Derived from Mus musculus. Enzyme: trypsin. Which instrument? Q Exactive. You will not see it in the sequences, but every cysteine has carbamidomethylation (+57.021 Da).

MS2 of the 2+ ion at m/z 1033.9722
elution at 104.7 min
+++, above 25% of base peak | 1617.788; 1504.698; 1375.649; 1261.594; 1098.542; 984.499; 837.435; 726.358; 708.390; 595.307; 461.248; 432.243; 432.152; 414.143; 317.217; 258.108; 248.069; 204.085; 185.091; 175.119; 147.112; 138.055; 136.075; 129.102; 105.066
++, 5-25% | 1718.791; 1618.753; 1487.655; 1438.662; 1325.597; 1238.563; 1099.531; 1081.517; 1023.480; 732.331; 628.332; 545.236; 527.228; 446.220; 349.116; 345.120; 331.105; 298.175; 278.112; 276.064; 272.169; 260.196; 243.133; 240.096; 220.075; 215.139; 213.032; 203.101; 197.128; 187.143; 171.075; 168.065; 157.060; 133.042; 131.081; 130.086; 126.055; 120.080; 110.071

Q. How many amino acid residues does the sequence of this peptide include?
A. Number of residues: 17.

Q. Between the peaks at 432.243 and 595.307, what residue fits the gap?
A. The spacing of 163.064 matches tyrosine (Y), whose residue mass is 163.063.

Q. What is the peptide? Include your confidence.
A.
  SCTTLENYNFELYDGLK [confident]

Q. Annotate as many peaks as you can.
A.
120.080	imm. F
129.102	y1-H2O
130.086	y1-NH3
133.042	imm. C(cam)
136.075	imm. Y
147.112	y1
185.091	int. TT-H2O
187.143	int. TL-CO
197.128	int. TL-H2O
203.101	int. TT
215.139	int. TL
220.075	a2
243.133	int. LE
248.069	b2
260.196	y2
278.112	int. NY
317.217	y3
331.105	b3-H2O
349.116	b3
432.152	b4-H2O
432.243	y4
545.236	b5-H2O
595.307	y5
708.390	y6
837.435	y7
984.499	y8
1081.517	y9-NH3
1098.542	y9
1375.649	y11
1487.655	y12-NH3
1504.698	y12
1617.788	y13

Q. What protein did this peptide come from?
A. Neuropilin-2 (Nrp2, O35375), residues 901 to 917.